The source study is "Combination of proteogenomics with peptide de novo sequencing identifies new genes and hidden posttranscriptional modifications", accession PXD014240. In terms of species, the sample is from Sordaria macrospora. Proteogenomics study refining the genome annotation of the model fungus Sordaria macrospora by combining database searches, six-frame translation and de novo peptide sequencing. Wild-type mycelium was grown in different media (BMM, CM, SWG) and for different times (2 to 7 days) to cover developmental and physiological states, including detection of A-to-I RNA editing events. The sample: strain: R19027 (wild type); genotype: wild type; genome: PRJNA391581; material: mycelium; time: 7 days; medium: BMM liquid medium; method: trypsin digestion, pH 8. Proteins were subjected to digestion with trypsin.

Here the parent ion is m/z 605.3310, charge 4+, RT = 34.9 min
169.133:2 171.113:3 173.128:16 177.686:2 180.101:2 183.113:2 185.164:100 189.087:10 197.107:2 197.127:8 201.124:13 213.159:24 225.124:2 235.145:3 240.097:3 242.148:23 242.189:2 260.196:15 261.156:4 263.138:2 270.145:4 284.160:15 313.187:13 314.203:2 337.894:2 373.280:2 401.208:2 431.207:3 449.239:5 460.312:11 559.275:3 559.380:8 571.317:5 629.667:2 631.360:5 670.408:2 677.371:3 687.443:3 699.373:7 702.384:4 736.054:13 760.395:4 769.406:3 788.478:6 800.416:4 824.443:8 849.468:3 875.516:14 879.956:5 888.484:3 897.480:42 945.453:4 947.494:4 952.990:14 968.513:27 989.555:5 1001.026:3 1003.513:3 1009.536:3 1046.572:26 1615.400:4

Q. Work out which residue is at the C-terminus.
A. Lysine, symbol K.

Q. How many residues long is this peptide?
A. Residues: 22.

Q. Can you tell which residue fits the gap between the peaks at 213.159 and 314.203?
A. The interval measures 101.044 and matches threonine (T), residue mass 101.048.

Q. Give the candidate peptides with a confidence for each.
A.
1) IVTSIEQKEESKGNSTQVSLIK | 99%

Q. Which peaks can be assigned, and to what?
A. 260.196 [y2] | 373.280 [y3] | 460.312 [y4] | 559.380 [y5] | 687.443 [y6] | 788.478 [y7] | 875.516 [y8] | 989.555 [y9] | 1046.572 [y10] | 631.360 [y12^2+] | 760.395 [y14^2+] | 824.443 [y15^2+] | 888.484 [y16^2+] | 952.990 [y17^2+] | 1009.536 [y18^2+] | 702.384 [y19^3+] | 736.054 [y20^3+] | 213.159 [b2] | 314.203 [b3] | 670.408 [y6-NH3] | 879.956 [y16-NH3^2+] | 1001.026 [y18-NH3^2+] | 185.164 [a2] | 173.128 [int VT-CO] | 183.113 [int VT-H2O] | 189.087 [int TS] | 201.124 [int VT]
Another precursor seems to contribute: LQAPTGAGLPER, charge 2, m/z 605.33; its peaks: 242.148 [b2] | 313.187 [b3] | 571.317 [y5] | 699.373 [y7] | 897.480 [y9] | 968.513 [y10]